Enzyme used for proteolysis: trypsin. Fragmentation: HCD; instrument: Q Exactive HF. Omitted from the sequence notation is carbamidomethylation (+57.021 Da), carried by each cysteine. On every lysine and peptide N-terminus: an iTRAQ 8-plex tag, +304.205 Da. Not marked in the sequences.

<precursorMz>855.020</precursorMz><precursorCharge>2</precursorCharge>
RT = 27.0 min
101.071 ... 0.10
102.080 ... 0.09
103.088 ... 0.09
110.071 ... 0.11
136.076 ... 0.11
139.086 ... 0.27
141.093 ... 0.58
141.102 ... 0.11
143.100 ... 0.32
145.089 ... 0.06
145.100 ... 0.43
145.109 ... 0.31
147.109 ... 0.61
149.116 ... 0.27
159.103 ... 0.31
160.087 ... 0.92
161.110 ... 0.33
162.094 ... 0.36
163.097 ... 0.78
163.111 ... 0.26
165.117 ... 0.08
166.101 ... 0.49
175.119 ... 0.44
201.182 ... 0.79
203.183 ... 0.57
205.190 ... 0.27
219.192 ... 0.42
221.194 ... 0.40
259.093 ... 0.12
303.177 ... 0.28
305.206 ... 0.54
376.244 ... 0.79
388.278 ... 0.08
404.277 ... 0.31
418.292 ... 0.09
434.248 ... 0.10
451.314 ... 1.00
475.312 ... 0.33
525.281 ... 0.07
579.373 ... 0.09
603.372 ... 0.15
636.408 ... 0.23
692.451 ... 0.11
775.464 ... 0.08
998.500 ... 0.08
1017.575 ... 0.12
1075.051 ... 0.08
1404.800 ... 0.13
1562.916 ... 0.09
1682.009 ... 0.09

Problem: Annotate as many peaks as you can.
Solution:
451.31: y1
579.37: y2
692.45: y3
376.24: b1
475.31: b2
603.37: b3
775.46: b5
1017.58: b7
101.07: Q immonium

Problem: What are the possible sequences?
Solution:
* AVQTAEILQK (very high)

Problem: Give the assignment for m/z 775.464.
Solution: You are looking at b5 at m/z 775.464, which corresponds to the first 5 residues (AVQTA), charge 1+.

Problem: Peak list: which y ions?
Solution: y1, y2 and y3.

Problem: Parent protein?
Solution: SixA type phosphohistidine phosphatase (MAE_04930, B0JP04), residues 58 to 67.

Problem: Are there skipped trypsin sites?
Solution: Zero missed sites.